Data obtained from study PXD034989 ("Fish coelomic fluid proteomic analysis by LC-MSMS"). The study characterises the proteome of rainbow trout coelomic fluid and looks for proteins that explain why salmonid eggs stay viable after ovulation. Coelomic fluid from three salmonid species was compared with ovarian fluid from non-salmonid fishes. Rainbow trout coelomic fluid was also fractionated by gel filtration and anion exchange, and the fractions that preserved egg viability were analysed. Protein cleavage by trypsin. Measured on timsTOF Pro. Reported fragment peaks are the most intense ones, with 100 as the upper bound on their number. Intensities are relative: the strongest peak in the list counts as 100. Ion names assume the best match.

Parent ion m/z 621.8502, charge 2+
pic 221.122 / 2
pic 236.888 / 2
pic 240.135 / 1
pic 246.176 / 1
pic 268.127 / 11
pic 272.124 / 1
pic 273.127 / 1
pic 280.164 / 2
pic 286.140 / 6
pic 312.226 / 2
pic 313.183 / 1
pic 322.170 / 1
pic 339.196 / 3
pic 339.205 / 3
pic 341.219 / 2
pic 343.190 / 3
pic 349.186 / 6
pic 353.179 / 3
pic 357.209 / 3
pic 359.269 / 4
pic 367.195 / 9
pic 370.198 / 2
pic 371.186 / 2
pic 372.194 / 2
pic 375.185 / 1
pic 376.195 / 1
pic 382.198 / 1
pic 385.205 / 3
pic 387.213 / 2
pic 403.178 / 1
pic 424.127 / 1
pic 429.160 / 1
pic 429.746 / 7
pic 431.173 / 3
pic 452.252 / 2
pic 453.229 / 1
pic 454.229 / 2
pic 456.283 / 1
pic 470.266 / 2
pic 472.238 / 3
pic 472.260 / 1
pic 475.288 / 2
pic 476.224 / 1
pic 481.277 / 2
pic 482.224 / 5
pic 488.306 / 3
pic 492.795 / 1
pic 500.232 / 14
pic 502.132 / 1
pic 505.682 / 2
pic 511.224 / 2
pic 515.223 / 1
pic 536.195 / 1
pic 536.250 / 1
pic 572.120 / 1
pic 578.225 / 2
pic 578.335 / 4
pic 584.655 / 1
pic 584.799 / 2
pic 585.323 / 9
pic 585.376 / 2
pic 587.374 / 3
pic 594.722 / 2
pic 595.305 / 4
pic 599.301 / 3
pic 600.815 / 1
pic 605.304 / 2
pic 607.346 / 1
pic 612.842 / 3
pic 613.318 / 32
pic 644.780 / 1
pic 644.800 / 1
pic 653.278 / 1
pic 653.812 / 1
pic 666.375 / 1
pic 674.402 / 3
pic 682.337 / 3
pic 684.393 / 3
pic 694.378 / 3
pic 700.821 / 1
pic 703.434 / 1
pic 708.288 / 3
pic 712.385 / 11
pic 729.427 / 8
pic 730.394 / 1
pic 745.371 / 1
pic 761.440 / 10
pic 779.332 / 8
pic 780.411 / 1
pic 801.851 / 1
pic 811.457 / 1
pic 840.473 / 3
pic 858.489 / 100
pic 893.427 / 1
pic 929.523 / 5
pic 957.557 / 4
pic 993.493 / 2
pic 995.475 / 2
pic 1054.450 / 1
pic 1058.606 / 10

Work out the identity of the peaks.
y2+ 246.176, y3+ 359.269, y4+ 488.306, y5+ 587.374, y6+ 674.402, y7+ 761.440, y8+ 858.489, y8++ 429.746, y9+ 957.557, y10+ 1058.606, y11++ 578.335, b3+ 286.140, b4+ 385.205, y8-H2O+ 840.473, b3-H2O+ 268.127, b4-H2O+ 367.195, a4+ 357.209, precursor-H2O++ 612.842, int. PSS 272.124, int. SSVE 403.178, int. PSSVE 500.232, int. PSSVEL 613.318

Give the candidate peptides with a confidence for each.
SPTVPSSVELVK
Confidence: 99%

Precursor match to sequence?
Calculated m/z: 621.8506; error: -0.7 ppm.

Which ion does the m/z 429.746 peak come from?
You are looking at y8++ at m/z 429.746, which corresponds to the last 8 residues (PSSVELVK), charge 2+.

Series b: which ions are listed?
b3 and b4.